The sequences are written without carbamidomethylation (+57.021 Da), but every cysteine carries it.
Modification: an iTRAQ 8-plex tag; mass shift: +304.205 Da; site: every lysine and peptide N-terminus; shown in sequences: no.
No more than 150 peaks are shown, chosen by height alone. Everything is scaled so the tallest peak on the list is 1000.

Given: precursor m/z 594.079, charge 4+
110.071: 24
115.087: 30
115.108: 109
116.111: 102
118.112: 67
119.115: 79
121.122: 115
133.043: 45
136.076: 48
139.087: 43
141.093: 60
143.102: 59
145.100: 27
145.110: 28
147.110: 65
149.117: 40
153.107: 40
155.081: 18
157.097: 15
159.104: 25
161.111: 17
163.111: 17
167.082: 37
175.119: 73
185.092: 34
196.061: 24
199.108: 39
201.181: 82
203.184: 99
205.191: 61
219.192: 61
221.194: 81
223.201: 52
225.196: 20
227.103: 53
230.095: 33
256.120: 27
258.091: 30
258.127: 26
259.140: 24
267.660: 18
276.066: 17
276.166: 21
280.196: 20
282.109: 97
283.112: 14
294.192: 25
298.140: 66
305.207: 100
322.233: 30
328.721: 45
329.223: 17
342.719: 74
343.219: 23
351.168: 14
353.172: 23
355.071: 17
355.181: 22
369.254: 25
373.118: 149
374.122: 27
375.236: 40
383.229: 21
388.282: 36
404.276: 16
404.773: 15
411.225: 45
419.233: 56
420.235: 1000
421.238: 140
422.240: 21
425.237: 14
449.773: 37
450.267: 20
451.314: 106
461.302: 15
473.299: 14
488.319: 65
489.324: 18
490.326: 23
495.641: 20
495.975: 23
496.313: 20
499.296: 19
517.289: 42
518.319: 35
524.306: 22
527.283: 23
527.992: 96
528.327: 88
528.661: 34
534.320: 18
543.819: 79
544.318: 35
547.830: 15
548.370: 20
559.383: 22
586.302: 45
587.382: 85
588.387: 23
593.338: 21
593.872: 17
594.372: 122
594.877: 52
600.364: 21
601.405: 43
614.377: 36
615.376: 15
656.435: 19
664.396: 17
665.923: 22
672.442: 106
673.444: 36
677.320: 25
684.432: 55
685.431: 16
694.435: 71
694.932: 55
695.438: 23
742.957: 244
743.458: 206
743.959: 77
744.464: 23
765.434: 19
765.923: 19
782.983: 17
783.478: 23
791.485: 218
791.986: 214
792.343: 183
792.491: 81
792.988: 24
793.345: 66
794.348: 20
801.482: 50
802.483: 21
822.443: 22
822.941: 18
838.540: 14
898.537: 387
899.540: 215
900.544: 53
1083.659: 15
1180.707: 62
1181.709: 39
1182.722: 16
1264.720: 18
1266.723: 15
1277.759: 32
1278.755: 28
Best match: DPCDPPGKPEAIIVTR (prob. 99%)
Modified residues: only the fixed ones; Explained intensity: 65%; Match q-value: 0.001; Neutral mass: 2372.287 Da
What each peak is: 175.119: y1, 276.166: y2, 375.236: y3, 488.319: y4, 601.405: y5, 672.442: y6, 801.482: y7, 898.537: y8, 449.773: y8++, 665.923: y9++, 694.435: y10++, 742.957: y11++, 495.641: y11+++, 791.485: y12++, 527.992: y12+++, 420.235: b1, 517.289: b2, 677.320: b3, 792.343: b4, 259.140: y2-NH3, 783.478: y7-H2O, 782.983: y12-NH3++, 155.081: internal PG, 199.108: internal PE-CO, 227.103: internal PE, 230.095: internal PC-CO, 258.091: internal PC, 276.066: internal CD, 298.140: internal PEA, 373.118: internal PCD, 411.225: internal PEAI, 490.326: internal GK, 524.306: internal PEAII, 587.382: internal PGK, 684.432: internal PPGK, 133.043: immonium C(cam), 115.108: tag reporter, 116.111: tag reporter, 118.112: tag reporter, 119.115: tag reporter, 121.122: tag reporter, 374.122: internal PCD M+1, 421.238: b1 M+1, 422.240: b1 M+2, 489.324: y4 M+1, 495.975: y11+++ M+1, 496.313: y11+++ M+2, 528.327: y12+++ M+1, 528.661: y12+++ M+2, 588.387: internal PGK M+1, 673.444: y6 M+1, 685.431: internal PPGK M+1, 694.932: y10++ M+1, 695.438: y10++ M+2, 743.458: y11++ M+1, 743.959: y11++ M+2, 744.464: y11++ M+3, 791.986: y12++ M+1, 792.491: y12++ M+2, 792.988: y12++ M+3, 793.345: b4 M+1, 794.348: b4 M+2, 802.483: y7 M+1, 899.540: y8 M+1, 900.544: y8 M+2

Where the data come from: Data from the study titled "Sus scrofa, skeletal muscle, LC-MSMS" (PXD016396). Organism(s): Sus scrofa domesticus. Sample details: run type: fraction series; strain: Duroc x Landrace x Large White crossbred; material: longissimus dorsi skeletal muscle; multiplexed diets: control (1.31% lysine), lysine deficiency (0.83% lysine), lysine rescue, pooled reference; fraction: 12. Protease: trypsin. Acquisition: HCD on Orbitrap Fusion.